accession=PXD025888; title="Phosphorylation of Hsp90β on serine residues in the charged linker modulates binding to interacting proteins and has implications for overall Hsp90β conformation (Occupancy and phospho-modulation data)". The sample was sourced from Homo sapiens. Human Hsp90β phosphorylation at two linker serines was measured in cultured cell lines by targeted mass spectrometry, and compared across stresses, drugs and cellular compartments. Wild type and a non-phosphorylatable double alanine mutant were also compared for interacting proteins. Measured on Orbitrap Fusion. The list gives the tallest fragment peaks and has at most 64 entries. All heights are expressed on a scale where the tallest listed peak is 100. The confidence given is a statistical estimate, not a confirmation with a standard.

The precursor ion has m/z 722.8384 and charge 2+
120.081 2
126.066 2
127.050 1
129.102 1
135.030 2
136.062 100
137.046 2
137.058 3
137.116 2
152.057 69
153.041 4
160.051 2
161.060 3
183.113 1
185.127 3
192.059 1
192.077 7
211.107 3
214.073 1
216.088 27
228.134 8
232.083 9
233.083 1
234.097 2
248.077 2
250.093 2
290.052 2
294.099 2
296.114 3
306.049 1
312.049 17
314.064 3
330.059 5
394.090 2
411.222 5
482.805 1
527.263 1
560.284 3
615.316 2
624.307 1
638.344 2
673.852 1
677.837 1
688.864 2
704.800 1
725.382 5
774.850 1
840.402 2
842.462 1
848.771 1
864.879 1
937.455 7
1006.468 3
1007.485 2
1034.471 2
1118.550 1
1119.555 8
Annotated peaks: 185.127 = y1, 411.222 = y3, 638.344 = y6, 725.382 = y7, 840.402 = y8, 937.455 = y9, 228.134 = b2, 1034.471 = b10, 1006.468 = y10-H3PO4, 1119.555 = y11-H3PO4, 560.284 = y11-H3PO4++, 624.307 = y12-H3PO4++, 211.107 = b2-NH3, 673.852 = parent-H3PO4++, 1007.485 = y10-H3PO4 13C
Rank 1: VQIS(ph)PDSGGLPER(+10) [almost certain, 99%]
Mods: phosphorylation on S4 and a heavy SILAC label on R13
Molecular formula: C51[13C]6H96N13[15N]4O24P
Theoretical neutral mass: 1443.6634 Da
Backbone bonds with an ion: 7 of 12
Precursor neutral mass: 1443.662 Da